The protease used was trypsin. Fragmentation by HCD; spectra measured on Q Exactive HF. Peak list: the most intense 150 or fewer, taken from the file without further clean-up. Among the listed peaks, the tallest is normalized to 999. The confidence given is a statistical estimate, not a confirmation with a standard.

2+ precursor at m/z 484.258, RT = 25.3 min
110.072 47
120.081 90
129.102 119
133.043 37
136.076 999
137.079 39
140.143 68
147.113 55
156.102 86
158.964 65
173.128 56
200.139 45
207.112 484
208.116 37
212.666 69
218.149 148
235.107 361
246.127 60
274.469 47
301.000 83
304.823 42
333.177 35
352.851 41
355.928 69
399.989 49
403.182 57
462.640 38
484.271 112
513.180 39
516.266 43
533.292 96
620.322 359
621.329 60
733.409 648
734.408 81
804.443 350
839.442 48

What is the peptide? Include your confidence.
1. YALSK[+72.0211]DAK 0.90

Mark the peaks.
y1-H2O at 129.10, immonium Y at 136.08, immonium Y isotope at 137.08, y1 at 147.11, y2-H2O at 200.14, a2 at 207.11, a2 isotope at 208.12, y2 at 218.15, b2 at 235.11, y3 at 333.18, internal SK[+72.0211]D at 403.18, y4-NH3 at 516.27, y4 at 533.29, y5 at 620.32, y5 isotope at 621.33, y6 at 733.41, y6 isotope at 734.41, y7 at 804.44